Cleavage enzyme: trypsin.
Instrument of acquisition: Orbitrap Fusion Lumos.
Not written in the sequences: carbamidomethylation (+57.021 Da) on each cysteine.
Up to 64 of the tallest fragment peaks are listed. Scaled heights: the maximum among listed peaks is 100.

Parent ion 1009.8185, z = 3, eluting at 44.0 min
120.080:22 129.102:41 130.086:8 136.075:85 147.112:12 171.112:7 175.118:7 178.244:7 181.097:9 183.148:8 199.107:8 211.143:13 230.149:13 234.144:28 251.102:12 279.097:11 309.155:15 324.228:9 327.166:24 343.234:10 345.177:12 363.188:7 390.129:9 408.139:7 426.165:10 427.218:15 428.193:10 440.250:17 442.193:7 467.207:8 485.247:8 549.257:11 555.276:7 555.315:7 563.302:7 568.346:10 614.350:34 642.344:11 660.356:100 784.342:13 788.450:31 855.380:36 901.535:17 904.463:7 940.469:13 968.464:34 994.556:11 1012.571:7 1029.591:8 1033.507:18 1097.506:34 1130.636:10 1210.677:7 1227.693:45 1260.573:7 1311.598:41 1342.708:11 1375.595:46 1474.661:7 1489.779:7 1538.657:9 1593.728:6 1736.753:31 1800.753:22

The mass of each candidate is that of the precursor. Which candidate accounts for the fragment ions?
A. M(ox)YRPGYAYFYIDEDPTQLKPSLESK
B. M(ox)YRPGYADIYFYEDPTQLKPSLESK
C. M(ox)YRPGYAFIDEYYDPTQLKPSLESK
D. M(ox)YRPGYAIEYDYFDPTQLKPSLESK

Answer: D
Series b and y, matched ions: 17 for A, 17 for B, 17 for C and 24 for D.

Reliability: 99%
Fragment annotation:
- y1, 147.112
- y2, 234.144
- y3, 363.188
- y5, 563.302
- y6, 660.356
- y7, 788.450
- y8, 901.535
- y9, 1029.591
- y10, 1130.636
- y11, 1227.693
- y11^2, 614.350
- y12, 1342.708
- y13, 1489.779
- b3, 467.207
- b6, 784.342
- b7, 855.380
- b7^2, 428.193
- b8, 968.464
- b9, 1097.506
- b9^2, 549.257
- b10, 1260.573
- b11, 1375.595
- b12, 1538.657
- b14, 1800.753
- y1-H2O, 129.102
- y1-NH3, 130.086
- y3-H2O, 345.177
- y6-H2O, 642.344
- y9-NH3, 1012.571
- b8-CH4SO, 904.463
- b9-CH4SO, 1033.507
- b11-CH4SO, 1311.598
- b12-CH4SO, 1474.661
- b14-CH4SO, 1736.753
- a8, 940.469
- internal PT-CO, 171.112
- internal PT-H2O, 181.097
- internal PT, 199.107
- internal YD-CO, 251.102
- internal YD, 279.097
- internal PTQ-H2O, 309.155
- internal PTQ, 327.166
- internal EYD-H2O, 390.129
- internal EYD, 408.139
- internal DYF, 426.165
- internal PSLE, 427.218
- internal PTQL, 440.250
- internal DPTQ, 442.193
- internal PTQLK, 568.346
- imm. F, 120.080
- imm. Y, 136.075